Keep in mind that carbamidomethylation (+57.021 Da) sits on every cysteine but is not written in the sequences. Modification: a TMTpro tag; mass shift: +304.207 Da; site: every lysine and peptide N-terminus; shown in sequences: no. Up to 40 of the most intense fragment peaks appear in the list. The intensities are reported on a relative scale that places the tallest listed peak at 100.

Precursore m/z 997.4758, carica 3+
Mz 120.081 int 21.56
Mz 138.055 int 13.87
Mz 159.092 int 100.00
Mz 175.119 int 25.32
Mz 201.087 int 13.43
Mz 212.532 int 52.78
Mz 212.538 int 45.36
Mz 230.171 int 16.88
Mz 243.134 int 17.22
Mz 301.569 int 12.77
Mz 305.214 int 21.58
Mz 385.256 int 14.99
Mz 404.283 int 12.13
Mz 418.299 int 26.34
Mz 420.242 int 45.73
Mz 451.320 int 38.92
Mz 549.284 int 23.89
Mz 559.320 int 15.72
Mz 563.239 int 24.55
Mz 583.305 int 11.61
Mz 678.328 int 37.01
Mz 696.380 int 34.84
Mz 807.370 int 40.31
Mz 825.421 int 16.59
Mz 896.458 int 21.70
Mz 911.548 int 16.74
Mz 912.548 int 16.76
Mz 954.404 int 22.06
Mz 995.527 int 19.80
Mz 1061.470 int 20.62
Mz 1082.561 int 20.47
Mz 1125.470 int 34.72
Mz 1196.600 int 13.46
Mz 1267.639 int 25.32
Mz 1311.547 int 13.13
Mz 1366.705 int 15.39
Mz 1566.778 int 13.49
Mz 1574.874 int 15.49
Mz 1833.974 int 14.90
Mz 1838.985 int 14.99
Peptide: DEEEM(+15.99)NGWLEAVANSVAEHAEIAR
Match confidence: 0.99
Alternative assignments: n/a
Calculated mass: 2989.4048 Da; Mass error: +0.3 ppm; Backbone bonds with an ion: 18 of 23; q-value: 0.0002; Measured neutral mass: 2989.406 Da; Order not shown by the fragments: N6-G7, E10-A11, A20-A23
Fragment assignments:
| m/z | ion |
|---|---|
| 159.092 | W immonium |
| 175.119 | y(1) |
| 201.087 | internal EA |
| 243.134 | internal LE |
| 305.214 | tag ion |
| 420.242 | b(1) |
| 549.284 | b(2) |
| 559.320 | y(5) |
| 678.328 | b(3) |
| 696.380 | y(6) |
| 807.370 | b(4) |
| 825.421 | y(7) |
| 896.458 | y(8) |
| 954.404 | b(5) |
| 995.527 | y(9) |
| 1061.470 | b(7)-CH4SO |
| 1082.561 | y(10) |
| 1125.470 | b(7) |
| 1196.600 | y(11) |
| 1267.639 | y(12) |
| 1311.547 | b(8) |
| 1366.705 | y(13) |
| 1566.778 | y(15) |

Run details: Sample source (organism): Rattus norvegicus. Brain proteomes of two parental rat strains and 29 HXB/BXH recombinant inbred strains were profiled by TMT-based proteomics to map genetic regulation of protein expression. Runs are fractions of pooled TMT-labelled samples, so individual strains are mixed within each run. Sample details: material: whole brain. Enzymatic digestion was performed using trypsin. Spectra were acquired by HCD fragmentation; the instrument was Orbitrap Fusion.